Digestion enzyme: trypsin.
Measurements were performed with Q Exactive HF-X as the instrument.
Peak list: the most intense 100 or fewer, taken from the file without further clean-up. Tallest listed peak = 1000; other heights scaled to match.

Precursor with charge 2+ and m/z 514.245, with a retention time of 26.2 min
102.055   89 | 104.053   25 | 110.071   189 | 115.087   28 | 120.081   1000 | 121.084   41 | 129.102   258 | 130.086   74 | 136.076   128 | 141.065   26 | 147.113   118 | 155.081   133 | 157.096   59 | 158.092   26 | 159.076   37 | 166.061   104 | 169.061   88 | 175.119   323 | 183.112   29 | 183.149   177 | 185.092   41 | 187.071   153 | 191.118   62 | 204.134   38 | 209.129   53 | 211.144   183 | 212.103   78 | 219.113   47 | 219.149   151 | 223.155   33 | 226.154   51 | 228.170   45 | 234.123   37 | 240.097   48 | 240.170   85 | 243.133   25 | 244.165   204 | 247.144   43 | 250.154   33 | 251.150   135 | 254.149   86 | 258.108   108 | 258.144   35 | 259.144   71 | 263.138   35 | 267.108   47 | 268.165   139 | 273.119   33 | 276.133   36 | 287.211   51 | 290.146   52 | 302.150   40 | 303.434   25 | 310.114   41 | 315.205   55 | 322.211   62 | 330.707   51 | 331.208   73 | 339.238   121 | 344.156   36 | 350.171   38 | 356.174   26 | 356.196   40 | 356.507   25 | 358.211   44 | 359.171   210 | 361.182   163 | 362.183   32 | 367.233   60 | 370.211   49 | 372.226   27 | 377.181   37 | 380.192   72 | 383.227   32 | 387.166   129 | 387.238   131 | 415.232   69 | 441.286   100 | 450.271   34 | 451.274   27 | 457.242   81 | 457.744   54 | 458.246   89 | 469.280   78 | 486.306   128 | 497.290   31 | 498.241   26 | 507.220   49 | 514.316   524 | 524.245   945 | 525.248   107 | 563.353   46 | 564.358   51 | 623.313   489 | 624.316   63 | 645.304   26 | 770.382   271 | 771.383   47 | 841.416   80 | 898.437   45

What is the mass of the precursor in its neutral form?
Neutral mass: 1026.475 Da; formula: (m/z − 1.00728) × 2.

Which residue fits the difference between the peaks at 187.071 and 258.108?
A gap of 71.037 fits alanine (A), residue mass 71.037.

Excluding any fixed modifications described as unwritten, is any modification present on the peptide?
No modification to report.

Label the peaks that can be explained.
175.119	y1+
290.146	y2+
361.182	y3+
524.245	y4+
623.313	y5+
770.382	y6+
841.416	y7+
898.437	y8+
187.071	b2+
258.108	b3+
158.092	y1-NH3+
273.119	y2-NH3+
344.156	y3-NH3+
507.220	y4-NH3+
377.181	y6-NH3++
169.061	b2-H2O+
240.097	b3-H2O+
387.166	b4-H2O+
102.055	a1+
159.076	a2+
191.118	AF-CO internal
219.113	AF internal
219.149	FV-CO internal
247.144	FV internal
263.138	VY internal
276.133	GAF internal
120.081	immonium F
136.076	immonium Y
121.084	immonium F isotope
362.183	y3+ isotope
525.248	y4+ isotope
624.316	y5+ isotope
771.383	y6+ isotope

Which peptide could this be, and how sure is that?
EGAFVYADR (prob. 0.99)

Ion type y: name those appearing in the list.
y1, y2, y3, y4, y5, y6, y7 and y8.

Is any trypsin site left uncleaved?
There are none.

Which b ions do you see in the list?
b2 and b3.

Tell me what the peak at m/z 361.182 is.
m/z 361.182 is identified as y3+, representing the last 3 residues (ADR), charge 1+.